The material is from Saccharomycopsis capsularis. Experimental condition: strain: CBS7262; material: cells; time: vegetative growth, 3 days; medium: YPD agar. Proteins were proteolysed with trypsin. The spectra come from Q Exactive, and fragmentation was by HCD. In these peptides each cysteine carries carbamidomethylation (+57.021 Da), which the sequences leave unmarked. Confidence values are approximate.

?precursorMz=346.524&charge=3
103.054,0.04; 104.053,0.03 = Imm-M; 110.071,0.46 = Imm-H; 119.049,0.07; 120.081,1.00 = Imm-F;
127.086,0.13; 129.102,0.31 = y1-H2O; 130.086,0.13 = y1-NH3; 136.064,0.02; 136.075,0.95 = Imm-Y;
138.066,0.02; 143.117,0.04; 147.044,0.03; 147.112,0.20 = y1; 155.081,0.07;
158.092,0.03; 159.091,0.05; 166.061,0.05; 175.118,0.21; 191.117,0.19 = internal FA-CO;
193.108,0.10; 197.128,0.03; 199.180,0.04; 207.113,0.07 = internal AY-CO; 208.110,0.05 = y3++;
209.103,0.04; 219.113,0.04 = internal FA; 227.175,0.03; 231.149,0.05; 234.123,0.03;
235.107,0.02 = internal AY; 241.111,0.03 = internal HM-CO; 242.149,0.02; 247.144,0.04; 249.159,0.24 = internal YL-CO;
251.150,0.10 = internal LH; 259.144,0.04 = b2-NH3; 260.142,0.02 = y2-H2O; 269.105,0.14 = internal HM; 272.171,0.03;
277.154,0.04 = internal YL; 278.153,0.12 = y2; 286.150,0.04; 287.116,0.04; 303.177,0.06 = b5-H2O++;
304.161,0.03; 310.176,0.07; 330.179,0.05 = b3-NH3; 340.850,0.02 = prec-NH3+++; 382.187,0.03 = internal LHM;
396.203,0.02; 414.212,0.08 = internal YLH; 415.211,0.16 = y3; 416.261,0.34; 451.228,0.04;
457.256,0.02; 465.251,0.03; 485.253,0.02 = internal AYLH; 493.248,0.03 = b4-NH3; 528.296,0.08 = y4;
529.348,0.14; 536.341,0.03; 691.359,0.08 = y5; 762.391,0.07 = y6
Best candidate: KFAYLHMK
P(correct): 99%
Other possibilities: none close
Elemental formula: C50H76N12O10S
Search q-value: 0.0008
Residues the ladder does not order: K1-F2